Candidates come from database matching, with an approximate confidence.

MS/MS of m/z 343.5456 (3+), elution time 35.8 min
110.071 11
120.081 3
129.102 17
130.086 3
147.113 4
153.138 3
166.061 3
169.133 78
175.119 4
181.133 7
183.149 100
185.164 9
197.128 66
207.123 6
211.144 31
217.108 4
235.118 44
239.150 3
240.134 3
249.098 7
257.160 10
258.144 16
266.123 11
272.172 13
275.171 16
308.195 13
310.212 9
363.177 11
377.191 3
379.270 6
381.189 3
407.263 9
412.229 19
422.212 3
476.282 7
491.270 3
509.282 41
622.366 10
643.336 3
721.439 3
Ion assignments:
147.113,y1 +K
275.171,y2 +Q
412.229,y3 +H
509.282,y4 +P
622.366,y5 +I
721.439,y6 +V
211.144,b2 +PL
308.195,b3 +P
407.263,b4 +V
129.102,y1-H2O
130.086,y1-NH3
257.160,y2-H2O
258.144,y2-NH3
491.270,y4-H2O
183.149,a2
379.270,a4
169.133,PV-CO internal
197.128,PV internal
207.123,PH-CO internal
235.118,PH internal
266.123,HQ internal
310.212,LPV internal
363.177,PHQ internal
110.071,imm. H
ID: PLPVIPHQK - near certain
PTMs: none
Monoisotopic mass: 1027.6179 Da
Precursor error: -2.8 ppm
Cleavages seen: 7 of 8
Protein's organism: Homo sapiens
Stretches of unproven order: P1-L2

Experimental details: The specimen is from Homo sapiens. The fragments were produced by HCD.